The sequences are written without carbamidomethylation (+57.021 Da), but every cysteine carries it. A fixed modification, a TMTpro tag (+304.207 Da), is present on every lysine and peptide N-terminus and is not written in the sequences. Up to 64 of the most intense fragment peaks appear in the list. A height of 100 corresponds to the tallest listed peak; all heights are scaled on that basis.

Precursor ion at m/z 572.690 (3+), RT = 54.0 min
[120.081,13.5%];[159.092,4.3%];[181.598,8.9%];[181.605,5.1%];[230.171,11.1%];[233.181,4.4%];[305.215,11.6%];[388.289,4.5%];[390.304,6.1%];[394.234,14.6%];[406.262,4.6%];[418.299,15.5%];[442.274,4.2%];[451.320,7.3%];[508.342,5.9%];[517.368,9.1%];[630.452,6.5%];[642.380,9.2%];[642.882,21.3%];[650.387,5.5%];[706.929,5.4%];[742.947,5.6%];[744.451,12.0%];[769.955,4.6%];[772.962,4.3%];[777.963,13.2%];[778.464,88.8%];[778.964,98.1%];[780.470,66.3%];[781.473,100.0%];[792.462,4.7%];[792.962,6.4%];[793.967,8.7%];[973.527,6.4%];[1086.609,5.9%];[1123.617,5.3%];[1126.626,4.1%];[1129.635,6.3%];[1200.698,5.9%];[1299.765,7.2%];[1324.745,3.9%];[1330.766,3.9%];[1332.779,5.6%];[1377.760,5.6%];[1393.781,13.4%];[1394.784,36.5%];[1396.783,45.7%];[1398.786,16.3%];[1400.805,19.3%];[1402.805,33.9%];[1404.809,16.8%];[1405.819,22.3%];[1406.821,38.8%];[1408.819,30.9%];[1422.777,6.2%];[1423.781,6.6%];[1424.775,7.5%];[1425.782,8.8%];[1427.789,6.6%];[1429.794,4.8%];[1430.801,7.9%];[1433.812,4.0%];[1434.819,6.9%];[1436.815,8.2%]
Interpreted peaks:
| m/z | ion |
|---|---|
| 418.299 | b1+ |
| 305.215 | whole tag |
| 517.368 | b2+ |
| 451.320 | y1+ |
| 630.452 | b3+ |
| 973.527 | y7+ |
| 390.304 | a1+ |
| 1086.609 | y8+ |
| 508.342 | y2+ |
Best hit: LVLLGESAVGK + a sodium ion in place of a proton (+21.982 Da) (site open)
Confidence: 0.40

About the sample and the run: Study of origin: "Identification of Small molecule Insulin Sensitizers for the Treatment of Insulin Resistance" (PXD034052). The sample material stems from Mus musculus. The peptides result from digestion with trypsin. Spectra from Orbitrap Eclipse, fragmentation method HCD.